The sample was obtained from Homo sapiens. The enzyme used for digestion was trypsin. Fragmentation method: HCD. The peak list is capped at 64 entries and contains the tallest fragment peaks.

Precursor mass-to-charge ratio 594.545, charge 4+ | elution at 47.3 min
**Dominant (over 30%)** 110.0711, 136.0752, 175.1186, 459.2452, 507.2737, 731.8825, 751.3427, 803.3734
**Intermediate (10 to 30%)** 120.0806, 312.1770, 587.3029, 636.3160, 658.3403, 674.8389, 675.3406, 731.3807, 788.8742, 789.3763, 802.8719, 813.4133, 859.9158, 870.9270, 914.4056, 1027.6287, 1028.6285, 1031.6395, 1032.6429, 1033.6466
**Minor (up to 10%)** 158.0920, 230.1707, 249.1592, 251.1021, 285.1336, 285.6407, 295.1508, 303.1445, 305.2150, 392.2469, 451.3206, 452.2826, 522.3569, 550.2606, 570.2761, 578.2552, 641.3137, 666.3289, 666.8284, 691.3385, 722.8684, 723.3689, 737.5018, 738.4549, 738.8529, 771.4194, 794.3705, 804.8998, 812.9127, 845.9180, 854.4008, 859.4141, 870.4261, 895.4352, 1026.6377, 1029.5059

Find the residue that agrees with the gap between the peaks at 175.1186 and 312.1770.
For a gap of 137.0584, the match is histidine (H), with residue mass 137.0589.

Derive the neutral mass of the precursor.
A neutral mass of 2374.151 Da follows from (m/z − 1.00728) × 4.

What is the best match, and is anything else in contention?
(+304.21)-SDEDYLYREELAQFHR
Confidence: 99%
Other candidates: none

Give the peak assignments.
{"110.0711": "imm. H", "120.0806": "imm. F", "136.0752": "imm. Y", "158.0920": "y1-NH3", "175.1186": "y1", "285.1336": "int FH", "285.6407": "y4-NH3 2+", "295.1508": "y2-NH3", "305.2150": "whole tag", "312.1770": "y2", "392.2469": "b1", "459.2452": "y3", "507.2737": "b2", "570.2761": "y4-NH3", "578.2552": "int YREE", "587.3029": "y4", "636.3160": "b3", "641.3137": "y5-NH3", "658.3403": "y5", "666.3289": "y10-NH3 2+", "666.8284": "y10-NH3 2+ M+1", "674.8389": "y10 2+", "675.3406": "y10 2+ M+1", "722.8684": "y11-NH3 2+", "723.3689": "y11-NH3 2+ M+1", "731.3807": "y11 2+", "731.8825": "y11 2+ M+1", "751.3427": "b4", "771.4194": "y6", "802.8719": "b10 2+", "803.3734": "b10 2+ M+1", "812.9127": "y12 2+", "859.4141": "b11 2+", "859.9158": "b11 2+ M+1", "870.4261": "y13 2+", "914.4056": "b5", "1029.5059": "y8"}

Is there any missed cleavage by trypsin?
Cleavage did not occur after R8; the total is 1.

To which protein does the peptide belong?
NADPH--cytochrome P450 reductase (POR, P16435), residues 569 to 584.

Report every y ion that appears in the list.
y1, y2, y3, y4, y5, y6, y8, y10, y11, y12 and y13.